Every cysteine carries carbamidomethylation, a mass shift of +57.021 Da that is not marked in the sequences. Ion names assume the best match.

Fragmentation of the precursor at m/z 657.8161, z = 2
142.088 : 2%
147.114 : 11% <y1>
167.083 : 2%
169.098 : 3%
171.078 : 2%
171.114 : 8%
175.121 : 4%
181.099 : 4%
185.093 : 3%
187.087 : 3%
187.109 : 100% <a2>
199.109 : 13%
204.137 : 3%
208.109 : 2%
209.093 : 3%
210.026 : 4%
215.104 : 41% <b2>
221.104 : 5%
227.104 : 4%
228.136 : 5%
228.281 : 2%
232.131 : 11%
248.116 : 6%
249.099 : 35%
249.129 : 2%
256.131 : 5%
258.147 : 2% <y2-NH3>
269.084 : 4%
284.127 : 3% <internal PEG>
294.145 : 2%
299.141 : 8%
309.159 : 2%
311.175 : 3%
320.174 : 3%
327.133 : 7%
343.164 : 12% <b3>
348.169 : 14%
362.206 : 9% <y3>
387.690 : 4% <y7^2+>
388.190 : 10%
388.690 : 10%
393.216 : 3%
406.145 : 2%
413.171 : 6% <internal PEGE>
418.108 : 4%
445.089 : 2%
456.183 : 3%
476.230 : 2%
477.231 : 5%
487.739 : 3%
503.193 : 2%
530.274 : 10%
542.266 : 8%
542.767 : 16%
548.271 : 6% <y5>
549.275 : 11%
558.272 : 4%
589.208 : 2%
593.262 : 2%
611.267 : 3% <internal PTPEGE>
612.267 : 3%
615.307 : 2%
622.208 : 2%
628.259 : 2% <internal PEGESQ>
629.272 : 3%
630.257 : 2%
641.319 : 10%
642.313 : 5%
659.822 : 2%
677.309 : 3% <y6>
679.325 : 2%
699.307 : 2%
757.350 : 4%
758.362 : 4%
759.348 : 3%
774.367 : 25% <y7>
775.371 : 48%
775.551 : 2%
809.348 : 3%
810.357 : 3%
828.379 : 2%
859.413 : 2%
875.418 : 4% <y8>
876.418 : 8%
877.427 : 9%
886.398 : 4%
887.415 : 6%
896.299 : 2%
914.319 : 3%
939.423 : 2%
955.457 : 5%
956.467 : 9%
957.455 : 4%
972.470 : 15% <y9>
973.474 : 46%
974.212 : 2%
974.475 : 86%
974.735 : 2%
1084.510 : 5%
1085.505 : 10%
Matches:
1. DVQPTPEGESQK (near certain, 99%)
Molecular formula: C54H87N15O23; Monoisotopic mass: 1313.6099 Da; Precursor error: +5.9 ppm; Bond coverage: 8 of 11; Species: Bombyx mori; Neutral mass: 1313.618 Da; Order not shown by the fragments: D1-V2, G8-E9, S10-Q11

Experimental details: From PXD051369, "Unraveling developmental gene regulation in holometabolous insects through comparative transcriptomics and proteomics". The sample was prepared from Bombyx mori. Conditions of this sample: material: whole animal; time: egg, freshly laid (white); stage: egg. Digest: trypsin. Precursors were fragmented using HCD; instrument: Orbitrap Exploris 480.